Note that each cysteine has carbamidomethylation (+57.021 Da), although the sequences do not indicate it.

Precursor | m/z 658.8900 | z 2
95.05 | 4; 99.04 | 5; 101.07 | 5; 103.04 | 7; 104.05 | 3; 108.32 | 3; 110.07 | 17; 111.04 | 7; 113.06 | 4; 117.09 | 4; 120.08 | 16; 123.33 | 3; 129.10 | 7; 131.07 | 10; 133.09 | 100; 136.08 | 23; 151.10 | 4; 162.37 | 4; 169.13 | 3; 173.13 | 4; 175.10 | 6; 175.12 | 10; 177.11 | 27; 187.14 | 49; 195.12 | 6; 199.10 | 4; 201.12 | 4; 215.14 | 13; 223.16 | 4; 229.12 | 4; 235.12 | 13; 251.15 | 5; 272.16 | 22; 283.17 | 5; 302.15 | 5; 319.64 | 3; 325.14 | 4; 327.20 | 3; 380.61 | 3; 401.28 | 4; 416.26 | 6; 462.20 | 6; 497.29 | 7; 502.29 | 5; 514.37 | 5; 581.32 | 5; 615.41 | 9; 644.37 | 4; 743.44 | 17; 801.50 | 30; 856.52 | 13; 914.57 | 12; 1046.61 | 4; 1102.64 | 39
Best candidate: TLGMIWTIILR
Assignment confidence: 99%
Other possibilities: none
Molecular formula: C62H105N15O14S | Precursor error: -2.4 ppm | Explained intensity: 34%
Identified fragments: 175.12 y1; 401.28 y3; 514.37 y4; 615.41 y5; 801.50 y6; 914.57 y7; 1102.64 y9; 215.14 b2; 272.16 b3; 187.14 a2; 302.15 int. LGM; 104.05 Imm-M

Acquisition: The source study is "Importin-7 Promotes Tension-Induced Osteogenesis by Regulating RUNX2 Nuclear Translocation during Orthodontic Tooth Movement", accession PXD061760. The sample was obtained from Rattus norvegicus. The sample: material: bone marrow mesenchymal stem cells (lysate); pull-down: anti-IPO7 antibody; extract: immunoprecipitate. The peptides result from digestion with trypsin. Spectra from Q Exactive. Note that fragments of known charge are reported as if singly charged.